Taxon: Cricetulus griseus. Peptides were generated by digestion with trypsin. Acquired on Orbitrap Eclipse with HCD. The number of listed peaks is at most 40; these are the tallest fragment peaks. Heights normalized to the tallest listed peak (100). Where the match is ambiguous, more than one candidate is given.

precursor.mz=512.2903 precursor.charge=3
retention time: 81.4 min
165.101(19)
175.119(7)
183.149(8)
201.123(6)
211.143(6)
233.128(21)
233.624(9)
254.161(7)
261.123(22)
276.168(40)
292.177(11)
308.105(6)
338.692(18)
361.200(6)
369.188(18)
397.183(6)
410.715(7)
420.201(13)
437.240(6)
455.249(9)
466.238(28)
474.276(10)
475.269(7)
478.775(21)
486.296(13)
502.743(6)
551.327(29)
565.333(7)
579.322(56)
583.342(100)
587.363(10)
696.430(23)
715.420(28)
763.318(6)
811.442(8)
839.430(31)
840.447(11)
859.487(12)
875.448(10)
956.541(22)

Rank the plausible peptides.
{"PRDPIPYLPPLEK": "almost certain"}

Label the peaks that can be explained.
183.149,int(PI-CO)
211.143,int(PI)
233.128,int(PY-CO)
233.624,b(4)²⁺
254.161,b(2)
261.123,int(PY)
292.177,y(5)²⁺
338.692,b(6)²⁺
369.188,b(3)
437.240,int(PPLE)
466.238,b(4)
478.775,y(8)²⁺
486.296,y(4)
551.327,a(5)
565.333,y(5)-H2O
579.322,b(5)
583.342,y(5)
696.430,y(6)
811.442,a(7)
839.430,b(7)
859.487,y(7)
956.541,y(8)

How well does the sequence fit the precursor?
The calculated m/z equals 512.2924; accordingly, the error equals -4.2 ppm.

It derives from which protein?
U1 small nuclear ribonucleoprotein 70 kDa (Snrnp70, G3HZY5), residues 15 to 27 (not unique: other genes encoding it, 1).